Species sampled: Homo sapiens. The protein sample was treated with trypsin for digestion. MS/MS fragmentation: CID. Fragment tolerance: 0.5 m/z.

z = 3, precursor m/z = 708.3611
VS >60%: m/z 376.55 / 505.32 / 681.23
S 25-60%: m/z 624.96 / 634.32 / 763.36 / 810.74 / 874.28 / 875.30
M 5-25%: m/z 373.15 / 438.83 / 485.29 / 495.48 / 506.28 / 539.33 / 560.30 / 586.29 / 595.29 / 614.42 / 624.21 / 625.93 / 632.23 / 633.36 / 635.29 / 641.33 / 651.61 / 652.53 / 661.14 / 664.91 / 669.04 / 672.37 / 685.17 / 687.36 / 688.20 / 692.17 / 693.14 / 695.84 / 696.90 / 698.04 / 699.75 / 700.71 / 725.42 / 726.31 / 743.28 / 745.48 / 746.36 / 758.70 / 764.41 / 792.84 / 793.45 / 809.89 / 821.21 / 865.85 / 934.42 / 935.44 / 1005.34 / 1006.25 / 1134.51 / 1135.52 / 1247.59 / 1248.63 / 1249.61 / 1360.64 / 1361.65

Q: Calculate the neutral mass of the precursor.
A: The calculation (m/z − 1.00728) × 3 returns 2122.061 Da.

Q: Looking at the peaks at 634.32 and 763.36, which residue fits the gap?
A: For a gap of 129.04, the match is glutamate (E), with residue mass 129.04.

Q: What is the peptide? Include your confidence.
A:
- FEETGQELAELLEEEK(tmt) 0.99

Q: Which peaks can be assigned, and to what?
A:
505.32  y(2)
634.32  y(3)
763.36  y(4)
438.83  y(5)^2+
495.48  y(6)^2+
595.29  y(8)^2+
692.17  b(6)
821.21  b(7)
934.42  b(8)
1005.34  b(9)
1134.51  b(10)
1247.59  b(11)
624.21  b(11)^2+
1360.64  b(12)
681.23  b(12)^2+
745.48  b(13)^2+
809.89  b(14)^2+
874.28  b(15)^2+
746.36  y(4)-NH3
506.28  y(2) 13C
635.29  y(3) 13C
764.41  y(4) 13C
1135.52  b(10) 13C

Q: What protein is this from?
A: ADP-ribosylation factor-like protein 3 (ARL3, P36405), residues 100 to 115.